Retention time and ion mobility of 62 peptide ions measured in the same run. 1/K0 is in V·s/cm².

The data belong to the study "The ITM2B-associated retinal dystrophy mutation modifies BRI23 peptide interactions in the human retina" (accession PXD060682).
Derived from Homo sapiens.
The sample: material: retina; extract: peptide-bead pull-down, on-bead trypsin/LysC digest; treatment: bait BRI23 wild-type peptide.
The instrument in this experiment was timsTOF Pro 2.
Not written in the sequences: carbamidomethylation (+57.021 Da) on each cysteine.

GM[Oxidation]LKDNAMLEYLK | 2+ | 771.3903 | 29.9 min | 1.061
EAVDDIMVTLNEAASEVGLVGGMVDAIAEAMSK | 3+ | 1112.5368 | 42.8 min | 1.171
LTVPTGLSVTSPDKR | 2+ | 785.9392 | 25.2 min | 1.123
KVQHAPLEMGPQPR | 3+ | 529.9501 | 12.1 min | 0.808
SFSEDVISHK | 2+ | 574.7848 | 14.9 min | 0.900
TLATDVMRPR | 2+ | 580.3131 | 16.3 min | 0.952
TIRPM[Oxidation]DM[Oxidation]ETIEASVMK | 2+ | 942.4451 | 35.0 min | 1.146
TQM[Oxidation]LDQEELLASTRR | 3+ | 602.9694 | 26.7 min | 0.883
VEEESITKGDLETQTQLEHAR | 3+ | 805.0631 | 19.0 min | 1.047
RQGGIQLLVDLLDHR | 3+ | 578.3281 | 42.2 min | 0.871
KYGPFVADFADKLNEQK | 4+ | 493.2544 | 30.9 min | 0.787
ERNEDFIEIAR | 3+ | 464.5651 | 22.6 min | 0.776
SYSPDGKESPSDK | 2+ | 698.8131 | 6.1 min | 0.948
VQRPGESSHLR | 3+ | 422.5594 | 5.8 min | 0.758
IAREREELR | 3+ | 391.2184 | 8.4 min | 0.751
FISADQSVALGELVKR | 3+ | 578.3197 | 32.6 min | 0.893
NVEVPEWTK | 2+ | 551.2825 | 23.6 min | 0.875
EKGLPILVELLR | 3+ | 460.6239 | 42.3 min | 0.801
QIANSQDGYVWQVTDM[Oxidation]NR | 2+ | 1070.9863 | 32.1 min | 1.191
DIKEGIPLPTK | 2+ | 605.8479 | 23.2 min | 0.927
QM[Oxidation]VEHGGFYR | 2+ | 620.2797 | 10.1 min | 0.929
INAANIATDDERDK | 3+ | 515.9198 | 12.2 min | 0.808
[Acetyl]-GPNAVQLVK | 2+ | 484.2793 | 25.4 min | 0.835
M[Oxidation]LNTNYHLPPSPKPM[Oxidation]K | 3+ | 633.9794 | 18.6 min | 0.867
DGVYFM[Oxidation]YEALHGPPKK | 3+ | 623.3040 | 34.0 min | 0.843
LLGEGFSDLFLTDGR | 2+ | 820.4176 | 41.8 min | 1.088
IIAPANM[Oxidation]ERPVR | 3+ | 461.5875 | 11.2 min | 0.808
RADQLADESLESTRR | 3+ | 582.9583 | 12.5 min | 0.872
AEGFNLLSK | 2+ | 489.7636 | 26.8 min | 0.823
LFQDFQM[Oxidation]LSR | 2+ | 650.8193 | 34.7 min | 0.942
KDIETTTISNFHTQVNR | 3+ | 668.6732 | 19.3 min | 0.930
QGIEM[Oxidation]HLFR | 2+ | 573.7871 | 27.4 min | 0.903
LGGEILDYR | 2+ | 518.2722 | 24.9 min | 0.856
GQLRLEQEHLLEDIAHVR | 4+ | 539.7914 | 33.4 min | 0.822
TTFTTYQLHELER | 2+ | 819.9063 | 26.0 min | 1.104
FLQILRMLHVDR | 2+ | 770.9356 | 36.3 min | 1.065
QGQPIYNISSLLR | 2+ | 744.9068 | 38.4 min | 1.007
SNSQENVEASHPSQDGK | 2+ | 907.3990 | 5.7 min | 1.081
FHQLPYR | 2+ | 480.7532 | 13.1 min | 0.811
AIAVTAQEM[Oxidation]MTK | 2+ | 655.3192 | 15.2 min | 0.966
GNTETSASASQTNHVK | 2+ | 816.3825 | 5.2 min | 1.117
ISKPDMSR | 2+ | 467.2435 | 7.3 min | 0.805
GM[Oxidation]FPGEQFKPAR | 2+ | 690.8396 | 17.8 min | 0.984
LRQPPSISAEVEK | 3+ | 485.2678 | 15.8 min | 0.821
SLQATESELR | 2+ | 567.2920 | 14.7 min | 0.895
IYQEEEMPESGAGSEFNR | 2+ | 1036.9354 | 20.8 min | 1.177
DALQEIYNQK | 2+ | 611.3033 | 23.7 min | 0.931
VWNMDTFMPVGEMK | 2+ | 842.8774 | 39.7 min | 1.086
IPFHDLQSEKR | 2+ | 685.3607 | 13.6 min | 0.996
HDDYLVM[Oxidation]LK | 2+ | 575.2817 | 21.0 min | 0.943
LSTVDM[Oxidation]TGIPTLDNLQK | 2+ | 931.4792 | 32.2 min | 1.137
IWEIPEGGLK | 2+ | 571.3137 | 32.1 min | 0.908
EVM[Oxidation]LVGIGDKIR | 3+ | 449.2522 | 29.4 min | 0.796
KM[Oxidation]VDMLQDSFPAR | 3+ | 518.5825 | 23.3 min | 0.831
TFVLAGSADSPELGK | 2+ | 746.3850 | 28.0 min | 1.091
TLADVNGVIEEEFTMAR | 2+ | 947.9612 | 39.9 min | 1.143
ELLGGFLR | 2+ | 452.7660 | 34.6 min | 0.817
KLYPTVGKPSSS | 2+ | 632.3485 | 11.6 min | 0.941
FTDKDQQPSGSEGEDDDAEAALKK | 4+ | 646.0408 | 12.2 min | 0.885
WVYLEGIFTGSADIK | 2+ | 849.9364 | 42.0 min | 1.114
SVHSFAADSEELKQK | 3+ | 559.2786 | 12.8 min | 0.857
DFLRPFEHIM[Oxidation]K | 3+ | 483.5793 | 29.4 min | 0.782